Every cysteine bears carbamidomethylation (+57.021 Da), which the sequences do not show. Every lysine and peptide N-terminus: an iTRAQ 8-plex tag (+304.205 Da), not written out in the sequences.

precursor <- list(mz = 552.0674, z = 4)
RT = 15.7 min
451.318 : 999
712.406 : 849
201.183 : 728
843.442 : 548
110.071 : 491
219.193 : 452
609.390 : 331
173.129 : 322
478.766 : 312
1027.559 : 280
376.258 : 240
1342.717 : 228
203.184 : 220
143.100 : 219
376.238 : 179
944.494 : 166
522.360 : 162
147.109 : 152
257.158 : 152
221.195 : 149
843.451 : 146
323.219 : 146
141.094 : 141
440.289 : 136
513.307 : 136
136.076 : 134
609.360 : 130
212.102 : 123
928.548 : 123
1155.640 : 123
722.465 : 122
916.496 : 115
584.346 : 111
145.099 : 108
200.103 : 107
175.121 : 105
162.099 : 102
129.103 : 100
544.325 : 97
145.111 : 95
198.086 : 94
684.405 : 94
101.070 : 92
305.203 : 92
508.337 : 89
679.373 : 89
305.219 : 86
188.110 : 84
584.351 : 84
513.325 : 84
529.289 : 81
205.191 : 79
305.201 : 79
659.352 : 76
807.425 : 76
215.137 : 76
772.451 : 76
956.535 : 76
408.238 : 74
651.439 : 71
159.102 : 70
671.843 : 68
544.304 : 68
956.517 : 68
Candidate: AHAQMLAQQSLISAK (confident, 99%)
Elemental formula: C82[13C]14H165N27[15N]2O27S
Monoisotopic mass: 2204.2561 Da
Precursor error: -7.1 ppm
Intensity explained: 44%
Cleavages seen: 11 of 14
From protein: argininosuccinate lyase (Ahy_A08g038550, A0A445BTQ3)
Precursor neutral mass: 2204.240 Da
Peaks accounted for:
ion	m/z
imm. Q	101.070
imm. H	110.071
internal-AQ	200.103
b2²⁺	257.158
y3²⁺	305.201
y1	451.318
b6²⁺	478.766
b2	513.307
y2	522.360
b3	584.346
y3	609.390
a4	684.405
b4	712.406
y4	722.465
b5	843.442
b6	956.535
b7	1027.559
b8	1155.640

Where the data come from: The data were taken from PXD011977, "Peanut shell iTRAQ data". Source organism: Arachis hypogaea. Experimental condition: run type: fraction series; material: shell; extract: high-pH reversed-phase peptide fraction; itraq channels: mixed treatment conditions. Proteolytic enzyme: trypsin. Instrument for these spectra: TripleTOF 5600.